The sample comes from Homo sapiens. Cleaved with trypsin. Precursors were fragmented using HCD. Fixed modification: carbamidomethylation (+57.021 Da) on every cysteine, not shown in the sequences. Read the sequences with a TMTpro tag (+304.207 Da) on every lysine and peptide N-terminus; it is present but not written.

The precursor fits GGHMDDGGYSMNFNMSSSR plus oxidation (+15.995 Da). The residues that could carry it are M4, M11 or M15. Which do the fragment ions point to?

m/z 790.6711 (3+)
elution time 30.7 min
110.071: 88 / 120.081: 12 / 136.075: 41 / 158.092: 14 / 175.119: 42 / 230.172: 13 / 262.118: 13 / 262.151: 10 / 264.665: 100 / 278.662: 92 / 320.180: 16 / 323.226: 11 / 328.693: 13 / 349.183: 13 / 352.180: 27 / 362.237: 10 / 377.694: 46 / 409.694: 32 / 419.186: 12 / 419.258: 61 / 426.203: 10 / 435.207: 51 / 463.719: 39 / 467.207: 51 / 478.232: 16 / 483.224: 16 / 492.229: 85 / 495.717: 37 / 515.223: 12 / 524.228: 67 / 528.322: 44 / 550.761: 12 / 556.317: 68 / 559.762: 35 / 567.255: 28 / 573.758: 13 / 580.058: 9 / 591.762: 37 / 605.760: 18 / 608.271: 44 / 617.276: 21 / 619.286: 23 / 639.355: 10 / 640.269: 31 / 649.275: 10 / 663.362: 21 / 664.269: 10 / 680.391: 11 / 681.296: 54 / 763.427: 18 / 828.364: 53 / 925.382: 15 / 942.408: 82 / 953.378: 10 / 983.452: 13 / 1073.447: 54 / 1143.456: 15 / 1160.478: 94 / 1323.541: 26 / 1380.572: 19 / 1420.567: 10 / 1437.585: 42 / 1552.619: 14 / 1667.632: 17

Localization to M4 is in line with b8²⁺ at 524.228, y9 at 1073.447 and y10 at 1160.478; localization to M11 is not. Ion evidence (b8²⁺ at 524.228, y8 at 942.408 and y10 at 1160.478) fits M4, not M15. The site turns out to be M4: GGHM(+15.99)DDGGYSMNFNMSSSR.

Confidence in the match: very strong
Peaks accounted for: 175.12: y1 | 262.15: y2 | 349.18: y3 | 567.26: y5 | 681.30: y6 | 828.36: y7 | 942.41: y8 | 1073.45: y9 | 1160.48: y10 | 1323.54: y11 | 1380.57: y12 | 1437.59: y13 | 1552.62: y14 | 1667.63: y15 | 362.24: b1 | 419.26: b2 | 556.32: b3 | 278.66: b3²⁺ | 352.18: b4²⁺ | 409.69: b5²⁺ | 467.21: b6²⁺ | 495.72: b7²⁺ | 524.23: b8²⁺ | 605.76: b9²⁺ | 649.28: b10²⁺ | 158.09: y1-NH3 | 419.19: y4-NH3 | 664.27: y6-NH3 | 925.38: y8-NH3 | 1143.46: y10-NH3 | 1420.57: y13-NH3 | 639.36: b4-CH4SO | 983.45: b8-CH4SO | 515.22: b8-H2O²⁺ | 640.27: b10-H2O²⁺ | 528.32: a3 | 262.12: internal NF | 110.07: immonium H | 120.08: immonium F | 136.08: immonium Y